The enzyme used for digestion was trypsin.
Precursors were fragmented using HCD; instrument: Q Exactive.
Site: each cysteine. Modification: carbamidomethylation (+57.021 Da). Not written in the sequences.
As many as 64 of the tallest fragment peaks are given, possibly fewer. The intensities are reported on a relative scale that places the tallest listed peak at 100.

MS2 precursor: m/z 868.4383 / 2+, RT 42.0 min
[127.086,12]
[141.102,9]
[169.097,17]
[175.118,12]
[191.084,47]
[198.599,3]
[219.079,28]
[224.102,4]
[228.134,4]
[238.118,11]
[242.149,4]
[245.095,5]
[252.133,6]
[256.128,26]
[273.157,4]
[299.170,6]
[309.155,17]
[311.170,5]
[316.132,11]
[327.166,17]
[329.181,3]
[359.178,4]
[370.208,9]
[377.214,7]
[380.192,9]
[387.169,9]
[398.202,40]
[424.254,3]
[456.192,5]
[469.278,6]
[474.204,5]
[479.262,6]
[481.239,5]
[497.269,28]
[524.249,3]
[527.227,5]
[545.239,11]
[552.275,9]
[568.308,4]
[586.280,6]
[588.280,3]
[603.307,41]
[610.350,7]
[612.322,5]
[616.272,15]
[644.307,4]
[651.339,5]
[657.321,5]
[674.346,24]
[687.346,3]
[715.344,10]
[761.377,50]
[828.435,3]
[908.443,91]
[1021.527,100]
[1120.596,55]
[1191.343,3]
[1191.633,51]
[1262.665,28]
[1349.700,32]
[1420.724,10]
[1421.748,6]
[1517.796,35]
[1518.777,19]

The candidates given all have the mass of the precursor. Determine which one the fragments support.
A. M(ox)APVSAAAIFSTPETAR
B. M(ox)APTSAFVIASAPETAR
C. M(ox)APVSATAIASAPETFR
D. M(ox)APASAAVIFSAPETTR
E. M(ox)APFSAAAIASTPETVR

D, sequence M(ox)APASAAVIFSAPETTR.

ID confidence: almost certain, 99%
Peak assignments:
y1 +R	175.118
y3 +TT	377.214
y5 +PE	603.307
y6 +A	674.346
y7 +S	761.377
y8 +F	908.443
y9 +I	1021.527
y10 +V	1120.596
y11 +A	1191.633
y12 +A	1262.665
y13 +S	1349.700
y14 +A	1420.724
y15 +P	1517.796
b2 +M(ox)A	219.079
b3 +P	316.132
b4 +A	387.169
b5 +S	474.204
b6 +A	545.239
b7 +A	616.272
b8 +V	715.344
b9 +I	828.435
y5-NH3	586.280
y6-NH3	657.321
b3-CH4SO	252.133
b5-H2O	456.192
b6-CH4SO	481.239
b6-H2O	527.227
b7-CH4SO	552.275
a2	191.084
a7	588.280
a8	687.346
int(AP-CO)	141.102
int(AP)	169.097
int(PAS-H2O)	238.118
int(AAV)	242.149
int(PAS)	256.128
int(APAS)	327.166
int(SAAV)	329.181
int(PASAA)	398.202
int(PASAAV)	497.269